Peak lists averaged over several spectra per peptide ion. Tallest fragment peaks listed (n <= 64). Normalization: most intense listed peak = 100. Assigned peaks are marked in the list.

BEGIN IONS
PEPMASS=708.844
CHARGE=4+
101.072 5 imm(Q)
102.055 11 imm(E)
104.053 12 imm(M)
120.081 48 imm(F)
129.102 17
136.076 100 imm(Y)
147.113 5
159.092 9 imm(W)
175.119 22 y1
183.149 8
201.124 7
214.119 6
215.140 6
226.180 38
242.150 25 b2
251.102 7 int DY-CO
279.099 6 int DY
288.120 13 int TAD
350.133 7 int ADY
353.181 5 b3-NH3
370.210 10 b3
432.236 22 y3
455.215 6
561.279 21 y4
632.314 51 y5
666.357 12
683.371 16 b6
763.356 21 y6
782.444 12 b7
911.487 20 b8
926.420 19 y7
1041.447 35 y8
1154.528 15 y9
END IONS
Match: IQQLAEVEVAFTADYIDYMAEWAR
P(correct): 99%
Formula: C129H190N30O40S | Explained intensity: 83% | Protein's organism: Escherichia coli | Stretches of unproven order: I1-Q2, L4-E6, V9-Y15, W22-A23

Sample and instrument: Organism(s): Escherichia coli. Acquired with HCD fragmentation.